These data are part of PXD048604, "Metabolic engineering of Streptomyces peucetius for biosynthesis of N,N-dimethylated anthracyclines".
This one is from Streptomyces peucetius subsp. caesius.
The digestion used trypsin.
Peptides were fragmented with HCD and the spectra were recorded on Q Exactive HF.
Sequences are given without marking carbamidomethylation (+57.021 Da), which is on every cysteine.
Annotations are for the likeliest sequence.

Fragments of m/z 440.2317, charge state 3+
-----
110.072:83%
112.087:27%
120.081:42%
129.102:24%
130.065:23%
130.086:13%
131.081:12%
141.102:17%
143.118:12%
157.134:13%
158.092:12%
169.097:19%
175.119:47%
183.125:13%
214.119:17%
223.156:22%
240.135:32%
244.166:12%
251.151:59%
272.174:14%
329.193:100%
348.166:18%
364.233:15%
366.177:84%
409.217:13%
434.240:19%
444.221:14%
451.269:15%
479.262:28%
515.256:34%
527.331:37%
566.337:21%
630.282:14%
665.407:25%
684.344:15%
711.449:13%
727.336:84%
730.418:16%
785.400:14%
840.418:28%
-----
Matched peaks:
- y1, 175.119
- y2, 272.174
- y3, 329.193
- y4, 444.221
- y5, 515.256
- y6, 630.282
- y7, 727.336
- y8, 840.418
- b4, 479.262
- b4^2+, 240.135
- y1-NH3, 158.092
- a4, 451.269
- int. LH-CO, 223.156
- int. LH, 251.151
- int. LHL, 364.233
- int. DLH, 366.177
- imm H, 110.072
- imm R-NH3, 112.087
Peptide candidates:
  IDLHLPDADGPR (0.95)
Chemical formula: C57H91N17O19
Share of listed intensity explained: 64%
Backbone bonds with an ion: 8 of 11
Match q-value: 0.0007
Measured neutral mass: 1317.673 Da
Stretches of unproven order: I1-H4